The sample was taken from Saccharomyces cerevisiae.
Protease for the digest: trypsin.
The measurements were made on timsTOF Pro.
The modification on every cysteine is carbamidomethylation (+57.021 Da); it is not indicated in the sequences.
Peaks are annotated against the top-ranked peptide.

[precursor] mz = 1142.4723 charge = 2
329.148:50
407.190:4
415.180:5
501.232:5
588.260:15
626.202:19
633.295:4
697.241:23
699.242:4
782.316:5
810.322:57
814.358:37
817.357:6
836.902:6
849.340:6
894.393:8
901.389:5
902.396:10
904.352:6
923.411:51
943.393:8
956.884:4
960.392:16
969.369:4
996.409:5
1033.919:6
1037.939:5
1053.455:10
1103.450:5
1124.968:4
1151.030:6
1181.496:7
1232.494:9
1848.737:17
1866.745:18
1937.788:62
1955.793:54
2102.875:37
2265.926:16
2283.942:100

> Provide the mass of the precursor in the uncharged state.
From (m/z − 1.00728) × 2 we get 2282.930 Da.

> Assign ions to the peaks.
y2 329.148, y4 501.232, y5 588.260, y7 814.358, y8 901.389, y10 1103.450, y11 1232.494, b5 626.202, b6 697.241, b7 810.322, b8 923.411, b10 1181.496, b18 1955.793, b19 2102.875, b17-H2O 1866.745, b18-H2O 1937.788, parent 2283.942, internal-STAF 407.190, internal-PEST 415.180

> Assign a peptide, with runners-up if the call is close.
{"HDDEEALLEESDSPESTAFY": 0.99}

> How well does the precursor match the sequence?
Using the theoretical m/z of 1142.4742, one obtains an error of -1.7 ppm.

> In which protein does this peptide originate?
Calcium-transporting ATPase 2 (PMC1, P38929), residues 1154 to 1173.